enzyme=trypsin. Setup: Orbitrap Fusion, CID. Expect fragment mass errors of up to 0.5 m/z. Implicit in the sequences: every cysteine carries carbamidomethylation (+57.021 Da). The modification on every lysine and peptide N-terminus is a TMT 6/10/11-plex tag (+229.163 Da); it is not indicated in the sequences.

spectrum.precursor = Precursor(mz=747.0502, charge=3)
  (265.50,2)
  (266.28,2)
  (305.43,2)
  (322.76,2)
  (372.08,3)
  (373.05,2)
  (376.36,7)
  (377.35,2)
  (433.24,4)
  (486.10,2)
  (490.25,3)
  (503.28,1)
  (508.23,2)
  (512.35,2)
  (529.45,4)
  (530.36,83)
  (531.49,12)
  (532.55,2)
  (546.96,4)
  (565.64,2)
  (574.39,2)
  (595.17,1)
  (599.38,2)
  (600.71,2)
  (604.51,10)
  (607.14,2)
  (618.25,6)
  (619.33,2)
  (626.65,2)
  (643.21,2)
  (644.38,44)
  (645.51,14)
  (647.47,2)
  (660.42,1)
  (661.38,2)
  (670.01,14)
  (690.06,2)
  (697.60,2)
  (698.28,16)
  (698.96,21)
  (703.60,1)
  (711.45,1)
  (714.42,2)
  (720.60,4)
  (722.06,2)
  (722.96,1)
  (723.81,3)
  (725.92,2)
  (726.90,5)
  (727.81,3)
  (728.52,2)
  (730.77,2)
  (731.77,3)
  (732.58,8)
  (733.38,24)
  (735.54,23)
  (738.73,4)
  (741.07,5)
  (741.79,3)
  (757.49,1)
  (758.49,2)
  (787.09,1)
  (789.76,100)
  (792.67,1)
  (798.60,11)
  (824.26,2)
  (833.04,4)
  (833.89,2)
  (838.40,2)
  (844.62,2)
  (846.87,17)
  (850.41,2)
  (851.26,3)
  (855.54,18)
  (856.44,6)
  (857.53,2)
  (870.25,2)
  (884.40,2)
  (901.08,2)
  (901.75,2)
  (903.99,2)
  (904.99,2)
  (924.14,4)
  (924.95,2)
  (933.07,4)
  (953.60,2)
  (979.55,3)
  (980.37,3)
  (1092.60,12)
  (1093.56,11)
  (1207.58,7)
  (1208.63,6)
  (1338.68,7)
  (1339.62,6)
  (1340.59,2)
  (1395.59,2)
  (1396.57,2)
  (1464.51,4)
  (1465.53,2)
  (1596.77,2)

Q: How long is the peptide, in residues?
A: Length: 16 residues.

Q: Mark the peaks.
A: 376.36: y1, 433.24: y2, 530.36: y3, 644.38: y4, 844.62: y6, 979.55: b6, 1092.60: b7, 1207.58: b8, 604.51: b8 2+, 1338.68: b9, 670.01: b9 2+, 1395.59: b10, 698.28: b10 2+, 798.60: b12 2+, 855.54: b13 2+, 903.99: b14 2+, 512.35: y3-H2O, 789.76: b12-H2O 2+, 846.87: b13-H2O 2+ or b13-NH3 2+, 377.35: y1 13C, 531.49: y3 13C, 645.51: y4 13C, 1208.63: b8 13C, 1339.62: b9 13C, 1396.57: b10 13C

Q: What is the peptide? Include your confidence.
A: TEFDQEIDMGSLNPGK
Confidence: 0.99

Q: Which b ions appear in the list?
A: b6, b7, b8, b9, b10, b12, b13 and b14.

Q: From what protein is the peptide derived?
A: Hexokinase-2 (HK2, P52789), residues 275 to 290.

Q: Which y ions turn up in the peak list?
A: y1, y2, y3, y4 and y6.